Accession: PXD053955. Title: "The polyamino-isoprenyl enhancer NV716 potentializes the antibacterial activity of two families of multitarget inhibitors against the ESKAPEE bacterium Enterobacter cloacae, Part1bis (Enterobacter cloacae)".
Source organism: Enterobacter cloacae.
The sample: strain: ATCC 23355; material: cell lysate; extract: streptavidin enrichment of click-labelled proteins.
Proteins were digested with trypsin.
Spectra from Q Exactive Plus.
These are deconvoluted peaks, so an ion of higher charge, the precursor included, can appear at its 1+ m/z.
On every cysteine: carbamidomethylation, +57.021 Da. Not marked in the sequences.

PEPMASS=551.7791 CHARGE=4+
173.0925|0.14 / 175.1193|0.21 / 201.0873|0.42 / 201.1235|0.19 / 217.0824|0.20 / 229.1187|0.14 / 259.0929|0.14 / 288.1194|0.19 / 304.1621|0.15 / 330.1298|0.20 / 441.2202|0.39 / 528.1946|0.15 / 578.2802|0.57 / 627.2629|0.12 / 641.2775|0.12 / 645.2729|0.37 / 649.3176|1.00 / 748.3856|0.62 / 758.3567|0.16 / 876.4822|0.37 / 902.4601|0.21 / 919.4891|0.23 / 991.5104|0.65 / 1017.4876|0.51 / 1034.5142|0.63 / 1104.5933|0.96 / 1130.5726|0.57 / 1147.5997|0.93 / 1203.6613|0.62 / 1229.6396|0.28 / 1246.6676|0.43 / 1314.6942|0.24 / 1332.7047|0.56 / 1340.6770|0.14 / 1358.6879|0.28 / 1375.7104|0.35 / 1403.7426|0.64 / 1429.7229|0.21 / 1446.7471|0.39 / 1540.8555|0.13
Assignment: VSEAEELAEVLDK[+43.0058]VAHHER
Confidence: 75%
Other candidates: other 25%
Peak labels: 173.0925 EA-CO internal, 175.1193 y1, 201.0873 EA internal, 201.1235 EV-CO internal, 217.0824 SE internal, 229.1187 EV internal, 259.0929 EE internal, 288.1194 SEA internal, 304.1621 y2, 330.1298 EAE internal, 441.2202 y3, 578.2802 y4, 627.2629 b6-H2O, 645.2729 b6, 649.3176 y5, 748.3856 y6, 758.3567 b7, 902.4601 y7-NH3, 919.4891 y7, 1017.4876 y8-NH3, 1034.5142 y8, 1130.5726 y9-NH3, 1147.5997 y9, 1229.6396 y10-NH3, 1246.6676 y10, 1358.6879 y11-NH3, 1375.7104 y11, 1429.7229 y12-NH3, 1446.7471 y12